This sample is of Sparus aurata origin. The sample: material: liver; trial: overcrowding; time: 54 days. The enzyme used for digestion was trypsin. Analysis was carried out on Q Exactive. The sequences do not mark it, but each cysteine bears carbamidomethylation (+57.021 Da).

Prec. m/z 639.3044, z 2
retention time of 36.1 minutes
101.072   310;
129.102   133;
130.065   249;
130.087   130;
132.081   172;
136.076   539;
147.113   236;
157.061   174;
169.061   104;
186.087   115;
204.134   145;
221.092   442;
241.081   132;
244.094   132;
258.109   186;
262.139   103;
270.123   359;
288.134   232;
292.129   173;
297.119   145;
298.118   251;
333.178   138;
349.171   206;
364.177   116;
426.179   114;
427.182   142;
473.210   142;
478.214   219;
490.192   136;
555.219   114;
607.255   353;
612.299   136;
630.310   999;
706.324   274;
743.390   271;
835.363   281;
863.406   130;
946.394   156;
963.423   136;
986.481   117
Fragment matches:
  147.113 y1 +K
  204.134 y2 +G
  333.178 y3 +E
  630.310 y6 +PAE
  743.390 y7 +L
  986.481 y9 +NE
  221.092 b2 +YG
  292.129 b3 +A
  129.102 y1-H2O
  130.087 y1-NH3
  612.299 y6-H2O
  427.182 int(PAEE)
  136.076 immonium Y
Ranked matches:
1. YGANELPAEEGK, probability 0.99
Mods: none | Calculated monoisotopic mass: 1276.5935 Da | Mass error: +0.5 ppm | Intensity explained: 42% | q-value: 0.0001 | Species: Sparus aurata